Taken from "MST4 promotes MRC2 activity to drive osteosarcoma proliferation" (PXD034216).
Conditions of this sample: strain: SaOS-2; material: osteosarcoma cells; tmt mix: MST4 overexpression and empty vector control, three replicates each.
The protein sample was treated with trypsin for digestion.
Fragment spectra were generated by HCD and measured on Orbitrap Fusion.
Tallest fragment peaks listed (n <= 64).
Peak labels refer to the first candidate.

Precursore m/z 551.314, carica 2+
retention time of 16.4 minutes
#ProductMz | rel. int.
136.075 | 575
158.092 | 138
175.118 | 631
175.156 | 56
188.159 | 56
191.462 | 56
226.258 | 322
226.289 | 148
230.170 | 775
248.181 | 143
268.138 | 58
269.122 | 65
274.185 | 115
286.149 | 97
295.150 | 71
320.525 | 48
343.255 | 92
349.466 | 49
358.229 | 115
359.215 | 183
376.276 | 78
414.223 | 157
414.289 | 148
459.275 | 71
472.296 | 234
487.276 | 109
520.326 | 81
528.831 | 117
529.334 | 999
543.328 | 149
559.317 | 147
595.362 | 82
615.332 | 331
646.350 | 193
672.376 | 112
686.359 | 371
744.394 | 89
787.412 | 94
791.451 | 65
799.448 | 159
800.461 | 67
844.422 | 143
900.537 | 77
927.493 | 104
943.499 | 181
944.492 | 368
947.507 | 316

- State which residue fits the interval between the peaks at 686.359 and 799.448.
  gap=113.089; residue=leucine or isoleucine (L/I); residue mass=113.084

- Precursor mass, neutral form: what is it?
  1100.613 Da, the result of (m/z minus 1.00728) times 2.

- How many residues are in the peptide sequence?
  It has 7 residues.

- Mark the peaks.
  y(1) = 175.118; y(6) = 744.394; b(1) = 358.229; b(2) = 487.276; b(3) = 615.332; b(4) = 686.359; b(5) = 799.448; b(6) = 927.493; y(1)-NH3 = 158.092; y(2)-NH3 = 286.149; a(2) = 459.275; whole tag = 230.170

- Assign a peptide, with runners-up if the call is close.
  [TMT6plex]-QEQALQR 95%

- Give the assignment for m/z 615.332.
  Peak m/z 615.332 -> b(3): the first 3 residues (QEQ), charge 1+.